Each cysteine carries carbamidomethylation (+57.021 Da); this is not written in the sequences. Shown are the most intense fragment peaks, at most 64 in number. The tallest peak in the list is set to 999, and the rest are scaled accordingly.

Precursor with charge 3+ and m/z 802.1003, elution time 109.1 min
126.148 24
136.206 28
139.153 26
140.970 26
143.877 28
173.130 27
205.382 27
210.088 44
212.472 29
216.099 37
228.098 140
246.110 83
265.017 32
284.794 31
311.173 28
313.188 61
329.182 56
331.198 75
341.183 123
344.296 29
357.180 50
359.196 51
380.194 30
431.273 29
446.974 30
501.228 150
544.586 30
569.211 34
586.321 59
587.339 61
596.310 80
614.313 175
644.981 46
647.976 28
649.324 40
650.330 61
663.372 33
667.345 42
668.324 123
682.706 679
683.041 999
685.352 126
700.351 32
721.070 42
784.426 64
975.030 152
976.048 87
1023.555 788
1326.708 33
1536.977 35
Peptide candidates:
* ASSLPPNALKPAFGPPDKVAAQK(succ), 40%
Neutral mass: 2403.279 Da
Fragment annotation:
126.148 24 none
136.206 28 none
139.153 26 none
140.970 26 none
143.877 28 none
173.130 27 none
205.382 27 none
210.088 44 none
212.472 29 none
216.099 37 none
228.098 140 b3-H2O
246.110 83 b3
265.017 32 none
284.794 31 none
311.173 28 none
313.188 61 none
329.182 56 none
331.198 75 a4
341.183 123 b4-H2O
344.296 29 none
357.180 50 y2-H2O
359.196 51 b4
380.194 30 int(PPNA)
431.273 29 none
446.974 30 none
501.228 150 none
544.586 30 none
569.211 34 none
586.321 59 none
587.339 61 none
596.310 80 none
614.313 175 none
644.981 46 none
647.976 28 none
649.324 40 b7-H2O
650.330 61 b7-NH3
663.372 33 none
667.345 42 b7
668.324 123 none
682.706 679 none
683.041 999 none
685.352 126 none
700.351 32 none
721.070 42 none
784.426 64 none
975.030 152 y18²⁺
976.048 87 none
1023.555 788 y19²⁺
1326.708 33 none
1536.977 35 none

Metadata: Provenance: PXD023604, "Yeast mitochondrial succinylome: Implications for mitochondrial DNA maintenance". This sample is of Saccharomyces cerevisiae origin. The sample: material: mitochondria (mitoplasts); genotype: wild type; extract: anti-succinyllysine enrichment. Protease for the digest: trypsin. Spectra from LTQ Orbitrap Elite, fragmentation method HCD.